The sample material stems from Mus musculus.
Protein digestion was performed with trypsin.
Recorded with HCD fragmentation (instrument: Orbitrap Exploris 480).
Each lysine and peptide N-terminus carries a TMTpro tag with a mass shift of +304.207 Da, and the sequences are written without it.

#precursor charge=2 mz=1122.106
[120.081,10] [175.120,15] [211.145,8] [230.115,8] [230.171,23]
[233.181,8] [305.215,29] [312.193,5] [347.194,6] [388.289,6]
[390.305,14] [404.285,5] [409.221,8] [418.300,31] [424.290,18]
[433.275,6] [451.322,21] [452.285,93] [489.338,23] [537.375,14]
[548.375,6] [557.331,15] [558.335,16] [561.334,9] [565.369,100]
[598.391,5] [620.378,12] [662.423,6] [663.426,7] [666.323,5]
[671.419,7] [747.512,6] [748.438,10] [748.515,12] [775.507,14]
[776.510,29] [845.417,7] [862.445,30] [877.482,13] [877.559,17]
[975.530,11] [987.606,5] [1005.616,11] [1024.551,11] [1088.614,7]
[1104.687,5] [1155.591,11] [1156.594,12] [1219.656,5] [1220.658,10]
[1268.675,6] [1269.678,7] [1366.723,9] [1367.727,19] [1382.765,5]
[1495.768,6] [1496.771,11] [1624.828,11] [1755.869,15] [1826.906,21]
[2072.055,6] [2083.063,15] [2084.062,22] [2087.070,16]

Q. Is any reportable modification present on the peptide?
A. Nope.

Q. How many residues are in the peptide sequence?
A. Length: 17 residues.

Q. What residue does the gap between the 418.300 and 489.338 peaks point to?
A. The match is alanine (A): gap 71.038, residue mass 71.037.

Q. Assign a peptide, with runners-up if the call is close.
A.
1. LAMQEFMILPVGAESFR (near certain, 99%)

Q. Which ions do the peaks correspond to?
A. 175.12 (y1); 409.22 (y3); 666.32 (y6); 862.45 (y8); 975.53 (y9); 1088.61 (y10); 1219.66 (y11); 1366.72 (y12); 1495.77 (y13); 418.30 (b1); 489.34 (b2); 620.38 (b3); 748.44 (b4); 877.48 (b5); 1024.55 (b6); 1155.59 (b7); 1268.68 (b8); 845.42 (y8-NH3); 390.31 (a1); 120.08 (immonium F); 305.22 (whole tag); 1156.59 (b7 isotope); 1269.68 (b8 isotope)

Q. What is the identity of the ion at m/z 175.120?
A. m/z 175.120 is assigned as y1, that is, the last residue (R), charge 1+.

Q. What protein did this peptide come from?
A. Gamma-enolase (Eno2, P17183), residues 163 to 179.

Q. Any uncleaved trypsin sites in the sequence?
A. The peptide contains none.